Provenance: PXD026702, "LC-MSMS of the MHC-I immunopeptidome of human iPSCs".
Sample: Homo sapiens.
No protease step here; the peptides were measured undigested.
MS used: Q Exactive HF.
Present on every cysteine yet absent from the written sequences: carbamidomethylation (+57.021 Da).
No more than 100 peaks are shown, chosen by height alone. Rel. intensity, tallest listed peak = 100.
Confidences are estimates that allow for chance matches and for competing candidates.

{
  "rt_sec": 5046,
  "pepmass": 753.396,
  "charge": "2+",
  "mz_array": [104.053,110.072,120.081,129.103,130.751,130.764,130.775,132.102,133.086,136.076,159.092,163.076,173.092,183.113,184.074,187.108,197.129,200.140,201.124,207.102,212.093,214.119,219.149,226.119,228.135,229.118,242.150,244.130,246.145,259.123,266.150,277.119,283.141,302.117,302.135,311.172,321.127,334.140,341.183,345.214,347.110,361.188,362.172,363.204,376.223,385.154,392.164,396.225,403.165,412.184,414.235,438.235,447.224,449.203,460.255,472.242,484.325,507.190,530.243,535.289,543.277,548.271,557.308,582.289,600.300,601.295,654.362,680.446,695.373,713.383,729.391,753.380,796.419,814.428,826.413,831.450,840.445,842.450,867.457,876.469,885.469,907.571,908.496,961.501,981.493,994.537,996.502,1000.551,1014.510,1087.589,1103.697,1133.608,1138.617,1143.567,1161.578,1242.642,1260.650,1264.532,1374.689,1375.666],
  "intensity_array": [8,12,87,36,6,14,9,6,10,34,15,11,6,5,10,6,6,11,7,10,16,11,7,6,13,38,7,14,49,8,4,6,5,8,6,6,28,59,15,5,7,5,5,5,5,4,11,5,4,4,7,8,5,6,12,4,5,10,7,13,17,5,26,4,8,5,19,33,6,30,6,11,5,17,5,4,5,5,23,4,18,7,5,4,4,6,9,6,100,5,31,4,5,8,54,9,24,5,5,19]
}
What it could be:
#1 DGKIEGLTAEFVNL (firm)
PTMs: none
Formula: C67H108N16O23
Calculated monoisotopic mass: 1504.7773 Da
Bond coverage: 10 of 13
Species: Homo sapiens
Neutral mass: 1504.777 Da
Order taken from the database: D1-I4
Fragment annotation: Imm-F = 120.081, y1 = 132.102, int TA = 173.092, int VN = 214.119, y2-H2O = 228.135, y2-NH3 = 229.118, y2 = 246.145, int EF = 277.119, b3-H2O = 283.141, int TAE = 302.135, y3 = 345.214, int FVN = 361.188, b4-H2O = 396.225, b4 = 414.235, int AEFV = 447.224, int TAEF = 449.203, b5 = 543.277, b6-H2O = 582.289, b6 = 600.300, b7-H2O = 695.373, b7 = 713.383, b8-H2O = 796.419, b8 = 814.428, b9-H2O = 867.457, b9 = 885.469, b10-H2O = 996.502, b10 = 1014.510, b11-H2O = 1143.567, b11 = 1161.578, b12-H2O = 1242.642, b12 = 1260.650, b13 = 1374.689